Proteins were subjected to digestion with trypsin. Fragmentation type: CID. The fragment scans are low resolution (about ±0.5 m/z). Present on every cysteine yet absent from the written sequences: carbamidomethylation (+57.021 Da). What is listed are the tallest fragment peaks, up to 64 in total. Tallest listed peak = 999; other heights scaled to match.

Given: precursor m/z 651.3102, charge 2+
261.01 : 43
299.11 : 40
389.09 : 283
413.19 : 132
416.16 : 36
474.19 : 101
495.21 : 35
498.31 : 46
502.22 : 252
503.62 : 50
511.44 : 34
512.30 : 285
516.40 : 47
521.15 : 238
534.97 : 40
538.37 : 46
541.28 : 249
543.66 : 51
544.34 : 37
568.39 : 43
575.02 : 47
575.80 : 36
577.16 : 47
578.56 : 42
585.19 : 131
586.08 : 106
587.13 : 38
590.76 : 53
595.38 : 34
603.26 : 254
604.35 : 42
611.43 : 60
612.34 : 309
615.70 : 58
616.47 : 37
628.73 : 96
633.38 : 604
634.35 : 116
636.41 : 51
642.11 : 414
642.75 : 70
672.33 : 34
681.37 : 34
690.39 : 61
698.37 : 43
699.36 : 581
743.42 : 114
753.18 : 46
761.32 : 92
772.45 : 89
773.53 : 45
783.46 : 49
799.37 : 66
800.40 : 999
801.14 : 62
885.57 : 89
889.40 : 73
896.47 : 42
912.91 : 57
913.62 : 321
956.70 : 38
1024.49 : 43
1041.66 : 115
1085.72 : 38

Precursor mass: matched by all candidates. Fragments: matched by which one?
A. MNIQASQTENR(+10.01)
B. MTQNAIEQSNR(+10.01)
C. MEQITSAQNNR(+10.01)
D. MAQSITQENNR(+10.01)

C - MEQITSAQNNR(+10.01).

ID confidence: 99%
Fragment ions:
299.11,y(2)
413.19,y(3)
541.28,y(4)
612.34,y(5)
699.36,y(6)
800.40,y(7)
913.62,y(8)
1041.66,y(9)
521.15,y(9)++
261.01,b(2)
389.09,b(3)
502.22,b(4)
603.26,b(5)
690.39,b(6)
761.32,b(7)
889.40,b(8)
595.38,y(5)-NH3
681.37,y(6)-H2O
896.47,y(8)-NH3
1024.49,y(9)-NH3
512.30,y(9)-H2O++
585.19,b(5)-H2O
672.33,b(6)-H2O
743.42,b(7)-H2O
474.19,a(4)
642.11,parent-H2O++
604.35,b(5) isotope